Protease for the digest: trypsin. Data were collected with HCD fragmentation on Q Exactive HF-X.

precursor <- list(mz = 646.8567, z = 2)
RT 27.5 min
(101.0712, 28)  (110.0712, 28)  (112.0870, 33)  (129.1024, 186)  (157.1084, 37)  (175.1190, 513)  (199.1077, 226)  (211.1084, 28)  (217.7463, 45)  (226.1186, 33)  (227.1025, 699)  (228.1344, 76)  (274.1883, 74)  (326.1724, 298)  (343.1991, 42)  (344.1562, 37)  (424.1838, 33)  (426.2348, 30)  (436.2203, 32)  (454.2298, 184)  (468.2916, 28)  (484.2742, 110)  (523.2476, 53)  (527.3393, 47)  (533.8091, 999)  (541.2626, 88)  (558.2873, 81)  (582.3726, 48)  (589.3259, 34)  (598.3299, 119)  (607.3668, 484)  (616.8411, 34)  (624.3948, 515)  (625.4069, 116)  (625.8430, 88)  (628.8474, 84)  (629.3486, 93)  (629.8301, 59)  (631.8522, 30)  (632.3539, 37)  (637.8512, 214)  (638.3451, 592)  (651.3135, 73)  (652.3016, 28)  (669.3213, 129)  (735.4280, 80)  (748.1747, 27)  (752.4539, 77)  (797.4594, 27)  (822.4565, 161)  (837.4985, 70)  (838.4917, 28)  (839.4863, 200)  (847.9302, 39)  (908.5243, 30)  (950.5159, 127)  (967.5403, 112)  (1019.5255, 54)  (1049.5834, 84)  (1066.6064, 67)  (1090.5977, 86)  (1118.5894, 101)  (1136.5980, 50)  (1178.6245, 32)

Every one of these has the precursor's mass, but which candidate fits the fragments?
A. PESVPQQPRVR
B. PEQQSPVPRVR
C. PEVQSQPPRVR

Choice C, PEVQSQPPRVR. Matched b and y ions stand at 9 for A, 9 for B and 18 for C.

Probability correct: 99%
Fragment ions: 101.0712 -> immonium Q | 112.0870 -> immonium R-NH3 | 157.1084 -> y1-H2O | 175.1190 -> y1 | 199.1077 -> a2 | 226.1186 -> internal QP | 227.1025 -> b2 | 228.1344 -> internal VQ | 274.1883 -> y2 | 326.1724 -> b3 | 344.1562 -> internal QSQ | 426.2348 -> a4 | 436.2203 -> b4-H2O | 454.2298 -> b4 | 484.2742 -> y8(2+) | 523.2476 -> b5-H2O | 527.3393 -> y4 | 533.8091 -> y9(2+) | 541.2626 -> b5 | 589.3259 -> y10-H2O(2+) | 598.3299 -> y10(2+) | 607.3668 -> y5-NH3 | 624.3948 -> y5 | 637.8512 -> precursor-H2O(2+) | 638.3451 -> precursor-NH3(2+) | 651.3135 -> b6-H2O | 652.3016 -> b6-NH3 | 669.3213 -> b6 | 735.4280 -> y6-NH3 | 752.4539 -> y6 | 822.4565 -> y7-NH3 | 839.4863 -> y7 | 950.5159 -> y8-NH3 | 967.5403 -> y8 | 1019.5255 -> b9 | 1049.5834 -> y9-NH3 | 1066.6064 -> y9 | 1090.5977 -> a10 | 1118.5894 -> b10 | 1178.6245 -> y10-NH3